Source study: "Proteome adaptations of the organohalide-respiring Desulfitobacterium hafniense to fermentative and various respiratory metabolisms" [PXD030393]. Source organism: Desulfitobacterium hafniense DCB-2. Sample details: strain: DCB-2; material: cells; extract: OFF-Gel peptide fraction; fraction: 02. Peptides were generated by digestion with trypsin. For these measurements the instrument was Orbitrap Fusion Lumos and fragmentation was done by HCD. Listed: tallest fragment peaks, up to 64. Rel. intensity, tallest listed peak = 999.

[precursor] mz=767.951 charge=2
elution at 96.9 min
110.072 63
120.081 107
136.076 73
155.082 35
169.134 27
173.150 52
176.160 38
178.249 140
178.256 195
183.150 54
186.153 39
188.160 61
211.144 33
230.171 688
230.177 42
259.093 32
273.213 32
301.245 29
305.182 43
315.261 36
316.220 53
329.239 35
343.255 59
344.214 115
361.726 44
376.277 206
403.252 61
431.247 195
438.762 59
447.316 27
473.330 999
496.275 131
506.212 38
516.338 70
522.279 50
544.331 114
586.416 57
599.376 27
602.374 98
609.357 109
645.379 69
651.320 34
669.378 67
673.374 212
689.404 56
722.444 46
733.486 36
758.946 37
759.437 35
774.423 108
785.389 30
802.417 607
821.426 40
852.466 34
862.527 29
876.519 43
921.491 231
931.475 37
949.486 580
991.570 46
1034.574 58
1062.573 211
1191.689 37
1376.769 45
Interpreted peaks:
120.08  imm(F)
183.15  internal IP-CO
211.14  internal IP
230.17  cleaved tag
259.09  internal EE
316.22  a1
344.21  b1
376.28  y1
403.25  a2
431.25  b2
473.33  y2
516.34  a3
544.33  b3
586.42  y3
645.38  a4
673.37  b4
733.49  y4
758.95  p-H2O 2+
759.44  p-NH3 2+
774.42  a5
785.39  b5-NH3
802.42  b5
862.53  y5
921.49  a6
931.48  b6-H2O
949.49  b6
991.57  y6
1034.57  a7
1062.57  b7
1191.69  y8
Peptide call: [TMT6plex]-NSLEEFIPK[TMT6plex]
How sure: firm, 99%
Elemental formula: C65[13C]8H117N13[15N]2O20
Calculated mass: 1533.8808 Da
Cleavages seen: 8 of 8
Precursor neutral mass: 1533.887 Da